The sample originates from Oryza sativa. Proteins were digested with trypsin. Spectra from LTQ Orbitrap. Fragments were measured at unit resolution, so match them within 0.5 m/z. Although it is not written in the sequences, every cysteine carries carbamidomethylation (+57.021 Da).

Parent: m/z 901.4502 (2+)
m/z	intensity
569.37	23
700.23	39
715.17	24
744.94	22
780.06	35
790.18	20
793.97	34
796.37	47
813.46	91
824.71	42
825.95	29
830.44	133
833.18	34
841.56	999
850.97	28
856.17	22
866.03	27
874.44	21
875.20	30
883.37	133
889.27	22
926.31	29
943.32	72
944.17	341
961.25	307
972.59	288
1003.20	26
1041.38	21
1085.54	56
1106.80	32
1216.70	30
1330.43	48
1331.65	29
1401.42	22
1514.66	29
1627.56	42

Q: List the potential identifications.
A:
1) NEQVDMLMPGNTAILR	99%

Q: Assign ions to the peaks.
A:
- y8, 841.56
- y9, 972.59
- y10, 1085.54
- y11, 1216.70
- y14^2, 780.06
- b7, 830.44
- b8, 961.25
- b12, 1330.43
- b13, 1401.42
- b14, 1514.66
- b15, 1627.56
- b5-17, 569.37
- b6-17, 700.23
- b7-17, 813.46
- b8-18, 943.32
- b9-17, 1041.38